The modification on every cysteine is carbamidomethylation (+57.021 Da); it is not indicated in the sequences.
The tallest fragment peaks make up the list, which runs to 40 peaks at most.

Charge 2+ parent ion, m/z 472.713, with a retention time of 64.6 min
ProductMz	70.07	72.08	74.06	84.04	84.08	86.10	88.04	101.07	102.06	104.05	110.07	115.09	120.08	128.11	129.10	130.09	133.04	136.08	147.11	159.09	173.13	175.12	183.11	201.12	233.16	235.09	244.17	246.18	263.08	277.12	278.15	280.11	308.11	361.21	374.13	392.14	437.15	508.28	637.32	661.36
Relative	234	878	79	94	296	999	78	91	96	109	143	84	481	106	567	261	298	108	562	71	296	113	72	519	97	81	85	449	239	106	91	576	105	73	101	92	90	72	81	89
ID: CFEFDVK (0.99)
Mods: only the fixed ones
Chemical formula: C43H61N9O13S
Calculated mass: 943.4110 Da
Share of listed intensity explained: 59%
Bond coverage: 5 of 6
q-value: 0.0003
Identified fragments:
mz,ion
147.11,y1
246.18,y2
361.21,y3
508.28,y4
637.32,y5
308.11,b2
437.15,b3
129.10,y1-H2O
130.09,y1-NH3
133.04,a1
280.11,a2
277.12,FE internal
374.13,EFD-H2O internal
392.14,EFD internal
72.08,immonium V
84.04,immonium E-H2O
84.08,immonium K-NH3
88.04,immonium D
102.06,immonium E
120.08,immonium F

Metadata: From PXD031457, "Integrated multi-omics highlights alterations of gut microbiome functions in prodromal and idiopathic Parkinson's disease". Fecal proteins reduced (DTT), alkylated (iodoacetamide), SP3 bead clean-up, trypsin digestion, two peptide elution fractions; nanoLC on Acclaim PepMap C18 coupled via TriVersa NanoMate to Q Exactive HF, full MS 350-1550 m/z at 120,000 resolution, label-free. Experimental condition: organism: human gut metagenome; material: feces. Digestion: trypsin. Instrument for these spectra: Q Exactive HF.